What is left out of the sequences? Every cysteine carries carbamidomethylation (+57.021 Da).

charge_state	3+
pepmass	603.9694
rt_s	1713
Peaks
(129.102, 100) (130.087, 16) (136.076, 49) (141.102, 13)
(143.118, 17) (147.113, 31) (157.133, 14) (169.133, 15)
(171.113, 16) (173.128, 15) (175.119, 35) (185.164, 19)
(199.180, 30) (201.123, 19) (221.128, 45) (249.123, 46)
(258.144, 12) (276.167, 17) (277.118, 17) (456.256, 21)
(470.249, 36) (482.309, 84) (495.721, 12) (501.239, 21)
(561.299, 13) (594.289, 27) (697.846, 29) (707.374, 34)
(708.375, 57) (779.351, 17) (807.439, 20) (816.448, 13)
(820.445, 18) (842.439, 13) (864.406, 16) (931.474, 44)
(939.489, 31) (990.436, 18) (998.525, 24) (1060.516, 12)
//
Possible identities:
#1 LLDDHLIPNADTEESK, 90%
Monoisotopic mass: 1808.8792 Da | Precursor mass error: +3.9 ppm | Neutral mass: 1808.886 Da
What each peak is:
  147.113 y1
  779.351 y7
  990.436 y9
  495.721 y9 2+
  594.289 b5
  707.374 b6
  820.445 b7
  129.102 y1-H2O
  130.087 y1-NH3
  199.180 a2

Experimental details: This one is from Pocillopora acuta. Sample conditions: material: whole larvae (pool of 10); time: stage 4 settler. Digested with trypsin. Fragmentation by HCD; spectra measured on Q Exactive HF.